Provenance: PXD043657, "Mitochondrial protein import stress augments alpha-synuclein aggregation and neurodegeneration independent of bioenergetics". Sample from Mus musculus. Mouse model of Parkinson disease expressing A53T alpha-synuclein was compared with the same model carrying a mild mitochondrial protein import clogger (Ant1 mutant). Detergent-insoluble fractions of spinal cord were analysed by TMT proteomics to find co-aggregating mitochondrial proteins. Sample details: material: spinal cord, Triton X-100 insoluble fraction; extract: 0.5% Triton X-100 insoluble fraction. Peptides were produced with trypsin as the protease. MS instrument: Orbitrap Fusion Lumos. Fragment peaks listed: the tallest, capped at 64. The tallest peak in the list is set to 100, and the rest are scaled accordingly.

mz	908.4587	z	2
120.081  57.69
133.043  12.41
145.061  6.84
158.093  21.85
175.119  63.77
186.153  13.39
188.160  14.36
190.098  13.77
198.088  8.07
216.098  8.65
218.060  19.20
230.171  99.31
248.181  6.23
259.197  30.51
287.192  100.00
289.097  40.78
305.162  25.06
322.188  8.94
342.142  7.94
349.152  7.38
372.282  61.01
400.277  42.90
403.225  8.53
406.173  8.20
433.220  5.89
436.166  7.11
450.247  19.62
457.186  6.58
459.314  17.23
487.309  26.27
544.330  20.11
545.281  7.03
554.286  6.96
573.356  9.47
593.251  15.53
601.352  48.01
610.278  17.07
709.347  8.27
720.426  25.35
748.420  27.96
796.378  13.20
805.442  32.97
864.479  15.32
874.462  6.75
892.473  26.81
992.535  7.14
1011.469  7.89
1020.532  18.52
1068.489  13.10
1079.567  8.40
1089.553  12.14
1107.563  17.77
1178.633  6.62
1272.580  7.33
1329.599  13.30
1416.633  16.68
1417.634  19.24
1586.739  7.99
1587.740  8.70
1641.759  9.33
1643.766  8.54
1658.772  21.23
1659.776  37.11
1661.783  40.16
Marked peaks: {"y1 +R": 175.12, "y2 +F": 322.19, "y4 +GA": 450.25, "y5 +C(cam)": 610.28, "y6 +V": 709.35, "y7 +S": 796.38, "y9 +SQ": 1011.47, "y10 +G": 1068.49, "y12 +GF": 1272.58, "y13 +G": 1329.60, "y14 +S": 1416.63, "b1 +(tmt)-G": 287.19, "b2 +L": 400.28, "b3 +S": 487.31, "b4 +G": 544.33, "b5 +G": 601.35, "b6 +F": 748.42, "b7 +G": 805.44, "b8 +S": 892.47, "b9 +Q": 1020.53, "b10 +S": 1107.56, "y1-NH3": 158.09, "y2-NH3": 305.16, "y4-NH3": 433.22, "y5-NH3": 593.25, "b8-H2O": 874.46, "b10-H2O": 1089.55, "a1": 259.20, "a2": 372.28, "a3": 459.31, "a5": 573.36, "a6": 720.43, "a8": 864.48, "a9": 992.54, "a10": 1079.57, "int(SG)": 145.06, "int(SQ-H2O)": 198.09, "int(SQ)": 216.10, "int(C(cam)G)": 218.06, "int(C(cam)GA)": 289.10, "int(SGGF)": 349.15, "int(C(cam)GAF)": 436.17, "imm F": 120.08, "imm C(cam)": 133.04, "intact tag": 230.17, "y14 iso1": 1417.63}
Proposed peptide: (tmt)-GLSGGFGSQSVC(cam)GAFR, firm
Modifications: a TMT 6/10/11-plex tag on the N-terminus and carbamidomethylation on C12; Molecular formula: C75[13C]4H123N22[15N]O24S; Precursor mass error: +5.1 ppm; Share of listed intensity explained: 83%; Cleavages seen: 14 of 15; Precursor neutral mass: 1814.903 Da